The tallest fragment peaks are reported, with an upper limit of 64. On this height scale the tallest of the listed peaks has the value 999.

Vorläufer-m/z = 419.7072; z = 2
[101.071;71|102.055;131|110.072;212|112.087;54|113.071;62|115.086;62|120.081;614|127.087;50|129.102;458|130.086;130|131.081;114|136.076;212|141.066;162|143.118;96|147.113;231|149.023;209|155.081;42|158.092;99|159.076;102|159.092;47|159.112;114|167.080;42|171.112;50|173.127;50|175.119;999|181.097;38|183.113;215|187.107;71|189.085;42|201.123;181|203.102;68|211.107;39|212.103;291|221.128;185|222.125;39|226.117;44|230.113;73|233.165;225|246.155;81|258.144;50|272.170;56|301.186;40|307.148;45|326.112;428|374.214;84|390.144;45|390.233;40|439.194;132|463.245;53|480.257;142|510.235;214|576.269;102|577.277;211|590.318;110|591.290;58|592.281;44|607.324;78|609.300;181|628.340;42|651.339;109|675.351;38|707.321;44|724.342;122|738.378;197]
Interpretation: GTAVAIC(+47.98)R
Est. probability: 0.90
Modifications: trioxidation on C7
Formula: C32H59N11O13S
Monoisotopic mass: 837.4015 Da
Matched intensity: 33%
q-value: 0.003
Neutral mass: 837.400 Da
Fragment annotation: {"imm R-NH3": 112.087, "a2": 131.081, "b2-H2O": 141.066, "y1-NH3": 158.092, "b2": 159.076, "y1": 175.119, "b3-H2O": 212.103, "b3": 230.113, "y2": 326.112, "y3": 439.194, "y4": 510.235, "y5-NH3": 592.281, "y5": 609.300}

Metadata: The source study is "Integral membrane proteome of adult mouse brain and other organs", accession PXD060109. Species of origin: Mus musculus. Experimental condition: genotype: wild type; material: spleen; extract: integral membrane fraction (carbonate-extracted); time: adult. The proteins underwent trypsin digestion.